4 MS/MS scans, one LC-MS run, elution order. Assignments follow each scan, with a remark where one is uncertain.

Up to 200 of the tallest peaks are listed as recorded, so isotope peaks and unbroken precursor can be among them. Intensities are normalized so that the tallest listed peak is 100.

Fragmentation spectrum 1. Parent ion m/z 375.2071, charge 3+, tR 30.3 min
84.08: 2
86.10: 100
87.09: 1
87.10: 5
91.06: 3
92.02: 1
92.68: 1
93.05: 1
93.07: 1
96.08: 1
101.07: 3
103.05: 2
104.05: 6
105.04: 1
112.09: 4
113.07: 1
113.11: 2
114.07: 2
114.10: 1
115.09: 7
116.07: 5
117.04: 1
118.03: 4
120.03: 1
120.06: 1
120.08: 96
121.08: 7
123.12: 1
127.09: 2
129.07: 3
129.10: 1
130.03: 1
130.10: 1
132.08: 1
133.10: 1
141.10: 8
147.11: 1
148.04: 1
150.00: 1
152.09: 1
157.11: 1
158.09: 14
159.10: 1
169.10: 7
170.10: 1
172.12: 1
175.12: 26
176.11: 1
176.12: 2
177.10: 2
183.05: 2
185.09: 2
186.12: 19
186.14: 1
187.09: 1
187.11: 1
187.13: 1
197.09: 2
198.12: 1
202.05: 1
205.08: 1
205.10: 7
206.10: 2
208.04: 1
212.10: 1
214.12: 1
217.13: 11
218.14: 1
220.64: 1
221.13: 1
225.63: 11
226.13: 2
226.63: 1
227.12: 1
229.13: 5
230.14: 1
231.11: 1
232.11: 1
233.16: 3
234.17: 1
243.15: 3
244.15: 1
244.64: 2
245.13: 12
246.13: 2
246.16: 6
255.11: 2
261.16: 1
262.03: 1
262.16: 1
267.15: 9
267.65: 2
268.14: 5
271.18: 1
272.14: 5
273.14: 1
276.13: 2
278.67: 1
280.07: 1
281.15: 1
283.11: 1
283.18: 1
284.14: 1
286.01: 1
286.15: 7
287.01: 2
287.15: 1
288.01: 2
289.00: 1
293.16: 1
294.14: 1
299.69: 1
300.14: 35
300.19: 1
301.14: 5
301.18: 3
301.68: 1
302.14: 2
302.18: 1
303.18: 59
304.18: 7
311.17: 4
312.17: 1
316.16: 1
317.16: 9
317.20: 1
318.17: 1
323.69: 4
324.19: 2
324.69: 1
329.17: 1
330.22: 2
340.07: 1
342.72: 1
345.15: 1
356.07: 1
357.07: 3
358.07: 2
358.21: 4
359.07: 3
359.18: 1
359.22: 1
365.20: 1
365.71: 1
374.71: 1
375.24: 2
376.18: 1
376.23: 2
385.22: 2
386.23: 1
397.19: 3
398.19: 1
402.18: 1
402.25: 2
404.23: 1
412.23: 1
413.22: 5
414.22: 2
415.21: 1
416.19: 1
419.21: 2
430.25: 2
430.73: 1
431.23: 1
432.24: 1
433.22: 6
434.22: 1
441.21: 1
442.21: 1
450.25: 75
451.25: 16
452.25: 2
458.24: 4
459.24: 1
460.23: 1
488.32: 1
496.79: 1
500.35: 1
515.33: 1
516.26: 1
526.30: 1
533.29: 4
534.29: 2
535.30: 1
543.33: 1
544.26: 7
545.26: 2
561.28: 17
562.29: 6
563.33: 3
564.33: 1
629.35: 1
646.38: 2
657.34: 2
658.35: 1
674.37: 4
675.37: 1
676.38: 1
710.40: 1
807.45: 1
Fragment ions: 86.10 = imm. L/I, 87.10 = imm. L/I M+1, 101.07 = int GA-CO, 104.05 = imm. M, 112.09 = imm. R-NH3, 120.08 = imm. F, 121.08 = imm. F M+1, 129.07 = int GA, 152.09 = y3(2+), 157.11 = y1-H2O, 158.09 = y1-NH3, 159.10 = y1-NH3 M+1, 175.12 = y1, 176.12 = y1 M+1, 177.10 = int FG-CO, 205.10 = int FG, 206.10 = int FG M+1, 217.13 = int PF-CO, 218.14 = int PF-CO M+1, 225.63 = y4(2+), 226.13 = y4(2+) M+1, 226.63 = y4(2+) M+2, 229.13 = y2-NH3, 233.16 = int FI-CO, 234.17 = int FI-CO M+1, 245.13 = int PF, 246.13 = int PF M+1, 246.16 = y2, 261.16 = int FI, 272.14 = b4-H2O(2+), 276.13 = int FGA, 281.15 = b4(2+), 283.18 = int K(+57.02)P, 286.15 = y3-NH3, 287.15 = y3-NH3 M+1, 300.14 = b2-NH3, 301.14 = b2-NH3 M+1, 303.18 = y3, 304.18 = y3 M+1, 317.16 = b2, 318.17 = b2 M+1, 329.17 = b5-NH3(2+), 358.21 = int PFI, 359.22 = int PFI M+1, 397.19 = b3-NH3, 404.23 = y7(2+), 430.25 = int K(+57.02)PF, 430.73 = b7-H2O(2+), 431.23 = b7-H2O(2+) M+1, 432.24 = y4-H2O, 433.22 = y4-NH3, 434.22 = y4-NH3 M+1, 450.25 = y4, 451.25 = y4 M+1, 452.25 = y4 M+2, 496.79 = y8(2+), 533.29 = a4, 534.29 = a4 M+1, 535.30 = a4 M+2, 543.33 = int K(+57.02)PFI, 544.26 = b4-NH3, 545.26 = b4-NH3 M+1, 561.28 = b4, 562.29 = b4 M+1, 563.33 = y5, 564.33 = y5 M+1, 646.38 = a5, 657.34 = b5-NH3, 674.37 = b5, 675.37 = b5 M+1, 676.38 = b5 M+2, 710.40 = y6, 807.45 = y7
Proposed sequence: MK(+57.02)PFIFGAR
ID confidence: 55%
Other contenders: (+57.02)-MKPFIFGAR (15%)
Precursor neutral mass: 1122.599 Da

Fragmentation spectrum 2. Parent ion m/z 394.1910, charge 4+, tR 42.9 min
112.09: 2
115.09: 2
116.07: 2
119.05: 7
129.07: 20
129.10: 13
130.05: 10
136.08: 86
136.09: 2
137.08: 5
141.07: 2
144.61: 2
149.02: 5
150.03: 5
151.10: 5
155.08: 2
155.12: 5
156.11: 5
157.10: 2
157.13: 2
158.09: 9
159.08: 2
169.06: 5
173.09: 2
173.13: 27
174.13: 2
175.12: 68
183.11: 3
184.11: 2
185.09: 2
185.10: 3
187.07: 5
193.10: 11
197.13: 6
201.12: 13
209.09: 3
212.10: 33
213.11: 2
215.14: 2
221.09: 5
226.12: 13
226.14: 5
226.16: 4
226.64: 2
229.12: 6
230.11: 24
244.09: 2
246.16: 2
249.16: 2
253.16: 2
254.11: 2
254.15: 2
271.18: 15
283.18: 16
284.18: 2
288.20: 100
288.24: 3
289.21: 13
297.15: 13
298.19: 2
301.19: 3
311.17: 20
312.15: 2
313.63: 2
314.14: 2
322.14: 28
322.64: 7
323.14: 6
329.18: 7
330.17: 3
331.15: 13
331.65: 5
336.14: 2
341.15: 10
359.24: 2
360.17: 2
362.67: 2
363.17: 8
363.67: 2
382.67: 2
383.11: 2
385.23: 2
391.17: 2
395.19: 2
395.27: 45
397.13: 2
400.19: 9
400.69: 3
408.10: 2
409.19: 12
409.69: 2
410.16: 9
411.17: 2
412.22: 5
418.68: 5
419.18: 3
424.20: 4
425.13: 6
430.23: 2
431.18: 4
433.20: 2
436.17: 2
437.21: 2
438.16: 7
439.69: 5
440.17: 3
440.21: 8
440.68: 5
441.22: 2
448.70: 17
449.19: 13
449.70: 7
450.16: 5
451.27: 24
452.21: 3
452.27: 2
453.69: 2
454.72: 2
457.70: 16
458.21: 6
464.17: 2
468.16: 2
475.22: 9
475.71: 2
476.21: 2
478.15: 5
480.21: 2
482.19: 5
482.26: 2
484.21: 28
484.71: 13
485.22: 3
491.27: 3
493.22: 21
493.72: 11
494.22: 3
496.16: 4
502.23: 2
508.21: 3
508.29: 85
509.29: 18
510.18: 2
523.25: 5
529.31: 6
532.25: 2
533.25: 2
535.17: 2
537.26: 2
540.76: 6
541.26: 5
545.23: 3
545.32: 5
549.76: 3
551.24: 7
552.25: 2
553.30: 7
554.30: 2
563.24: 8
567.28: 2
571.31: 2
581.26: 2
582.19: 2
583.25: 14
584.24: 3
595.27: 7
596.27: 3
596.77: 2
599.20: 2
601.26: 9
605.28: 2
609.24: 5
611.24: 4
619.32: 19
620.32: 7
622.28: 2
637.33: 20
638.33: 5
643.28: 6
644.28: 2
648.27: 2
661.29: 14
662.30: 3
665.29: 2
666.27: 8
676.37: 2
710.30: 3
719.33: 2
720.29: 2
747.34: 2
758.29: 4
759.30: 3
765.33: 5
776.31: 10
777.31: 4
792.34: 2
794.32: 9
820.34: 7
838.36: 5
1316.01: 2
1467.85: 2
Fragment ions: 112.09 = imm. R-NH3, 129.07 = b2, 129.10 = int GV-CO, 136.08 = imm. Y, 137.08 = imm. Y M+1, 144.61 = y2(2+), 155.08 = int AT-H2O, 157.10 = int GV, 158.09 = y1-NH3, 159.08 = int AD-CO, 173.09 = int AT, 173.13 = int TV-CO, 174.13 = int TV-CO M+1, 175.12 = y1, 183.11 = int TV-H2O, 187.07 = int AD, 193.10 = int GY-CO, 201.12 = int TV, 212.10 = b3-H2O, 213.11 = b3-H2O M+1, 221.09 = int GY, 226.14 = y3(2+), 226.64 = y3(2+) M+1, 229.12 = int VE, 230.11 = b3, 244.09 = int ADG, 271.18 = y2-NH3, 288.20 = y2, 289.21 = y2 M+1, 301.19 = a4, 311.17 = b4-H2O, 312.15 = int TVE-H2O, 322.14 = y5-H2O(2+), 322.64 = y5-H2O(2+) M+1, 329.18 = b4, 330.17 = int TVE, 331.15 = y5(2+), 331.65 = y5(2+) M+1, 400.19 = y7-H2O(2+), 400.69 = y7-H2O(2+) M+1, 409.19 = y7(2+), 425.13 = int DGVE(+23.96), 440.21 = b5-H2O, 441.22 = b5-H2O M+1, 451.27 = y3, 452.27 = y3 M+1, 457.70 = y8-H2O(2+), 491.27 = y4-NH3, 493.22 = y9-H2O(2+), 493.72 = y9-H2O(2+) M+1, 494.22 = y9-H2O(2+) M+2, 502.23 = y9(2+), 508.29 = y4, 509.29 = y4 M+1, 549.76 = y10-H2O(2+), 553.30 = b6-H2O, 554.30 = b6-H2O M+1, 571.31 = b6, 643.28 = y5-H2O, 644.28 = y5-H2O M+1, 661.29 = y5
Proposed sequence: GATVELADGVEGYLR, carrying an aluminium ion in place of three protons (+23.958 Da) at an undetermined site
ID confidence: 90%
Other contenders: n/a
Precursor neutral mass: 1572.735 Da

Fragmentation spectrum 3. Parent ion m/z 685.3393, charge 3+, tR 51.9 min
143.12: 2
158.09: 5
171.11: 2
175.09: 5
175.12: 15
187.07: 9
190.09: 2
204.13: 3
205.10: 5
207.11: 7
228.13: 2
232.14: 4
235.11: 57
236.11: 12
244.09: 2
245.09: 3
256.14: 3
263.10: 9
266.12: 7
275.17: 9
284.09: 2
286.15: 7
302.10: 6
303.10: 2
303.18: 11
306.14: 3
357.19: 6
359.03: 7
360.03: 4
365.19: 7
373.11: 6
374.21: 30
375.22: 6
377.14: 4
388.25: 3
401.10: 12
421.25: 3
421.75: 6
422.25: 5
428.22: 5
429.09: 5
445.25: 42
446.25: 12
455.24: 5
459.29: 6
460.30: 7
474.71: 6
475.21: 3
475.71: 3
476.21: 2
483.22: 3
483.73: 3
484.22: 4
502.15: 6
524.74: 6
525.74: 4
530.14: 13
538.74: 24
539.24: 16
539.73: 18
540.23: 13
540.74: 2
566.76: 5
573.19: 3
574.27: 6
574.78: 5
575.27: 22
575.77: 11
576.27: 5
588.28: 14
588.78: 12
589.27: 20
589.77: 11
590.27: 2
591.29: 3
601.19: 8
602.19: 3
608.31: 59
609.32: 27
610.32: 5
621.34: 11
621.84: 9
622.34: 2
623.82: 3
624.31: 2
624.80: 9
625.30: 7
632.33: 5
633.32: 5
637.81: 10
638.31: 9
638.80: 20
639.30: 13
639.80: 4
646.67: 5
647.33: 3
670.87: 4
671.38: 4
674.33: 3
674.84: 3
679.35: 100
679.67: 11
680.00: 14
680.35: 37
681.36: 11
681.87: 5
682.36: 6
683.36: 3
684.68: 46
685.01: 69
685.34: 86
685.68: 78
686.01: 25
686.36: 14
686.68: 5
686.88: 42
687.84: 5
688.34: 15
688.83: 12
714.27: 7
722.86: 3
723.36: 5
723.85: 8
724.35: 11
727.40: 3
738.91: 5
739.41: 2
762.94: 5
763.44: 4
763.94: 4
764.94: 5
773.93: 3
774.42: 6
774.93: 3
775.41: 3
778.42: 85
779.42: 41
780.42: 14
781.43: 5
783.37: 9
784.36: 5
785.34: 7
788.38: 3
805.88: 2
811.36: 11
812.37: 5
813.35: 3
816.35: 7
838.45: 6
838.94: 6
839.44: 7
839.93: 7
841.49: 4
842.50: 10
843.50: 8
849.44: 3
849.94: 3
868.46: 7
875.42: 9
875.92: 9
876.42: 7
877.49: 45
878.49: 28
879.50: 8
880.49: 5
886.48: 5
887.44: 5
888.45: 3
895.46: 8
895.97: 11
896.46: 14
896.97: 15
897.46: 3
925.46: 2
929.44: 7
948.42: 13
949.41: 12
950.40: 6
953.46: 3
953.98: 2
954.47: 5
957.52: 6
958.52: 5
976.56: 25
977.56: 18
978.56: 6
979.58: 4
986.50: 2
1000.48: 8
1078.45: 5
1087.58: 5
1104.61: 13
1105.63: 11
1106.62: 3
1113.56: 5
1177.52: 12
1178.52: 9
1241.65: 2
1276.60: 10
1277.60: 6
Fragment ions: 143.12 = int VA-CO, 158.09 = y1-NH3, 171.11 = int VA, 175.12 = y1, 228.13 = int QV, 235.11 = a2, 236.11 = a2 M+1, 245.09 = b2-H2O, 263.10 = b2, 266.12 = int HQ, 286.15 = y3-NH3, 303.18 = y3, 306.14 = int AYA, 357.19 = y4-NH3, 365.19 = int VHQ, 374.21 = y4, 375.22 = y4 M+1, 377.14 = b3, 428.22 = y5-NH3, 445.25 = y5, 446.25 = y5 M+1, 475.71 = b8(2+), 476.21 = b8(2+) M+1, 502.15 = a4, 530.14 = b4, 539.73 = b9(2+), 540.23 = b9(2+) M+1, 540.74 = b9(2+) M+2, 573.19 = a5, 589.27 = b10(2+), 589.77 = b10(2+) M+1, 590.27 = b10(2+) M+2, 591.29 = y6-NH3, 601.19 = b5, 608.31 = y6, 609.32 = y6 M+1, 610.32 = y6 M+2, 621.34 = y12(2+), 621.84 = y12(2+) M+1, 638.80 = b11(2+), 639.30 = b11(2+) M+1, 639.80 = b11(2+) M+2, 670.87 = y13(2+), 671.38 = y13(2+) M+1, 679.35 = y7, 679.67 = p-NH3(3+), 680.00 = p-NH3(3+) M+1, 680.35 = y7 M+1, 681.36 = y7 M+2, 682.36 = y7 M+3, 685.34 = p(3+), 685.68 = p(3+) M+1, 686.01 = p(3+) M+2, 688.34 = b12(2+), 688.83 = b12(2+) M+1, 714.27 = b6, 723.85 = b13(2+), 724.35 = b13(2+) M+1, 762.94 = y15(2+), 763.44 = y15(2+) M+1, 763.94 = y15(2+) M+2, 778.42 = y8, 779.42 = y8 M+1, 780.42 = y8 M+2, 781.43 = y8 M+3, 839.44 = y16(2+), 877.49 = y9, 878.49 = y9 M+1, 879.50 = y9 M+2, 880.49 = y9 M+3, 887.44 = y17-H2O(2+), 896.46 = y17(2+), 896.97 = y17(2+) M+1, 897.46 = y17(2+) M+2, 950.40 = b8, 976.56 = y10, 977.56 = y10 M+1, 1078.45 = b9, 1087.58 = y11-NH3, 1104.61 = y11, 1177.52 = b10, 1178.52 = b10 M+1, 1241.65 = y12, 1276.60 = b11, 1277.60 = b11 M+1
Proposed sequence: DFNEALVHQVVVAYAAGAR with an aluminium ion in place of three protons (+23.958 Da); the site is not settled
ID confidence: 90%
Other contenders: n/a
Precursor neutral mass: 2052.996 Da

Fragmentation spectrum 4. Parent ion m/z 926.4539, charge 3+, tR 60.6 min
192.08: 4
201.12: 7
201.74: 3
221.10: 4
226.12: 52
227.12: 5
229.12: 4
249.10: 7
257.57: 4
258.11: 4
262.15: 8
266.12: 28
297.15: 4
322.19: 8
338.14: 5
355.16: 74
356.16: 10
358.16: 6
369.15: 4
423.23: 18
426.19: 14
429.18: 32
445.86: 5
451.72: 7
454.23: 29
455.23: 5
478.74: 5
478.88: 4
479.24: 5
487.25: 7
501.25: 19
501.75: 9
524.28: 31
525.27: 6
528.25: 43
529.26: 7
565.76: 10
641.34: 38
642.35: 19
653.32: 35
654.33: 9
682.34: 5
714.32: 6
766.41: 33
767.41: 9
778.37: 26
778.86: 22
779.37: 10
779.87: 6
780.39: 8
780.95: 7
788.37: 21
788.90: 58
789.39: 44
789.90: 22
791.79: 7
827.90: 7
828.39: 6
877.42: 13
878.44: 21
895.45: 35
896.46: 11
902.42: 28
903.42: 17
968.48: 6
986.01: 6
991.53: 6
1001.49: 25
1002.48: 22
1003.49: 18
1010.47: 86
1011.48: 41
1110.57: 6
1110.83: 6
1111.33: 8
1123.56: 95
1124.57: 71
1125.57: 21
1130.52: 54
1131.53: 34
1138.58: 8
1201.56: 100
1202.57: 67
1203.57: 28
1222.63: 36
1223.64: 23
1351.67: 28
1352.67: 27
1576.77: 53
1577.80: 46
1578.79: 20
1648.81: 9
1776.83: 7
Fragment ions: 201.12 = int VE-CO, 226.12 = int PQ, 227.12 = int PQ M+1, 229.12 = int VE, 258.11 = int QE, 266.12 = b2, 297.15 = int APQ, 322.19 = y2, 355.16 = int PQE, 356.16 = int PQE M+1, 358.16 = int IDE, 423.23 = y3, 429.18 = b3, 451.72 = b7(2+), 454.23 = int PQEV, 455.23 = int PQEV M+1, 501.25 = b8(2+), 501.75 = b8(2+) M+1, 524.28 = y4, 528.25 = b4, 529.26 = b4 M+1, 565.76 = b9(2+), 641.34 = b5, 653.32 = y5, 654.33 = y5 M+1, 682.34 = int PQEVID, 766.41 = y6, 767.41 = y6 M+1, 778.37 = b13(2+), 780.39 = y13-NH3(2+), 788.37 = b6, 788.90 = y13(2+), 789.39 = y13(2+) M+1, 789.90 = y13(2+) M+2, 827.90 = b14(2+), 877.42 = y7-H2O, 878.44 = y7-NH3, 895.45 = y7, 902.42 = b7, 903.42 = b7 M+1, 1001.49 = b8, 1002.48 = b8 M+1, 1003.49 = b8 M+2, 1010.47 = y8, 1011.48 = y8 M+1, 1123.56 = y9, 1130.52 = b9, 1131.53 = b9 M+1, 1201.56 = b10, 1202.57 = b10 M+1, 1203.57 = b10 M+2, 1222.63 = y10, 1223.64 = y10 M+1, 1351.67 = y11, 1352.67 = y11 M+1, 1576.77 = y13, 1776.83 = y15
Proposed sequence: (+57.02)-AHYVLM(+15.99)NVEAPQEVIDELETTFR
ID confidence: 40%
Other contenders: AH(+57.02)YVLM(+15.99)NVEAPQEVIDELETTFR (30%)
Precursor neutral mass: 2776.340 Da

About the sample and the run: Experimental condition: method: data-dependent acquisition. Cleaved with trypsin. Ions fragmented via HCD.